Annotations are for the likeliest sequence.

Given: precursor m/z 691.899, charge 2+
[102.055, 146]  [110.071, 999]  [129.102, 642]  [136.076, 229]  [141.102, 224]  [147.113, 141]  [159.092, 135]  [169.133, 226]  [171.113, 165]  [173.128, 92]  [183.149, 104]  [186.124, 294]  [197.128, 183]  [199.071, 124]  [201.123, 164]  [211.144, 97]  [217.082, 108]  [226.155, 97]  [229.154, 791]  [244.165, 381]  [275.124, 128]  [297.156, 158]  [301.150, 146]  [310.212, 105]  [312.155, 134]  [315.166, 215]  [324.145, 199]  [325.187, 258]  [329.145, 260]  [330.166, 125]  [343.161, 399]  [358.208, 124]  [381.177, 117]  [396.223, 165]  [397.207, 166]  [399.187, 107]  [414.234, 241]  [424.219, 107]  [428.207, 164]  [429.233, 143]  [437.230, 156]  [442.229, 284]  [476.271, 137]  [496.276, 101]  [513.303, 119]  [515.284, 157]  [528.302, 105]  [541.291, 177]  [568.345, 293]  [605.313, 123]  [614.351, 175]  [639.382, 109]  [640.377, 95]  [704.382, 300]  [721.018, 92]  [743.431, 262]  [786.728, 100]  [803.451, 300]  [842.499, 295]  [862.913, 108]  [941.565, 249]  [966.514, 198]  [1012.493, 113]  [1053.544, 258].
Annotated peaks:
y2 +PL	229.15
y7	743.43
y8 +V	842.50
y9 +V	941.57
b2 +LG	171.11
b4 +GN(+0.98)	343.16
b5 +V	442.23
y2-H2O	211.14
b5-H2O	424.22
a4	315.17
a5	414.23
int. SLE-H2O	312.16
int. GGN(+0.98)V	329.15
int. SLE	330.17
int. VSLE	429.23
immonium E	102.06
Likeliest peptide: LGGN(+0.98)VVVSLEGKPL
Match confidence: probable
Modifications: deamidation on N4; Elemental formula: C62H107N15O20; Matched intensity: 30%; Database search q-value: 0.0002; Taxon: Homo sapiens; Neutral mass: 1381.783 Da; Residues whose order the peaks leave open: L1-G2, G3-N4, S8-K12, P13-L14

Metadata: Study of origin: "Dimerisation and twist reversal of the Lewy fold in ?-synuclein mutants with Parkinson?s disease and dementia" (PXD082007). Taxonomy: Homo sapiens. The sample: material: brain; extract: sarkosyl-insoluble fraction; clinical group: Parkinson's disease; method: label-free LC-MS/MS, Q Exactive Plus. Enzyme: trypsin. Fragmentation type: HCD.